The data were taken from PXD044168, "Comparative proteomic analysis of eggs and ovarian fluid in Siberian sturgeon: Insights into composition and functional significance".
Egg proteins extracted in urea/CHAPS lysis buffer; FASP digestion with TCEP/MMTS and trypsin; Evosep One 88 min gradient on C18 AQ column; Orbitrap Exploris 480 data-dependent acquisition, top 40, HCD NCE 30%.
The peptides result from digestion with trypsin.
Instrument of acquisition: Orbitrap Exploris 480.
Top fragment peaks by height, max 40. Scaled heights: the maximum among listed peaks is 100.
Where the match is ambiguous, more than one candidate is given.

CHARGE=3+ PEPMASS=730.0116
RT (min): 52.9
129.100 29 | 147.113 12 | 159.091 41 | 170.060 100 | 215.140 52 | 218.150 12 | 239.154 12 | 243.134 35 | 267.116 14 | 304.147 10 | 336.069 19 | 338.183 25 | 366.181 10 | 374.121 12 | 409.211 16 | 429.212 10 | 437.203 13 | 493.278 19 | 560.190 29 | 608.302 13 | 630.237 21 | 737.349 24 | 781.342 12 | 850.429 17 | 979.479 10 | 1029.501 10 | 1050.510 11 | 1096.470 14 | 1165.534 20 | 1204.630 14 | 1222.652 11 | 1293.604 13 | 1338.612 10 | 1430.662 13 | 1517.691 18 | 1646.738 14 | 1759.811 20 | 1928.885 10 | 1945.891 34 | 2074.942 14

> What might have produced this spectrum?
IEWLESHQDAEIEDFQAK (confidence 0.99)

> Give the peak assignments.
147.113 (y1) | 159.091 (W immonium) | 215.140 (a2) | 218.150 (y2) | 243.134 (b2) | 429.212 (b3) | 493.278 (y4) | 608.302 (y5) | 737.349 (y6) | 850.429 (y7) | 979.479 (y8) | 1050.510 (y9) | 1165.534 (y10) | 1293.604 (y11) | 1338.612 (b11) | 1430.662 (y12) | 1517.691 (y13) | 1646.738 (y14) | 1759.811 (y15) | 1928.885 (y16-NH3) | 1945.891 (y16) | 2074.942 (y17)

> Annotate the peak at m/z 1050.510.
The peak at m/z 1050.510 is the ion y9, which here means the last 9 residues (AEIEDFQAK), charge 1+.

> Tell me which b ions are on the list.
b2, b3 and b11.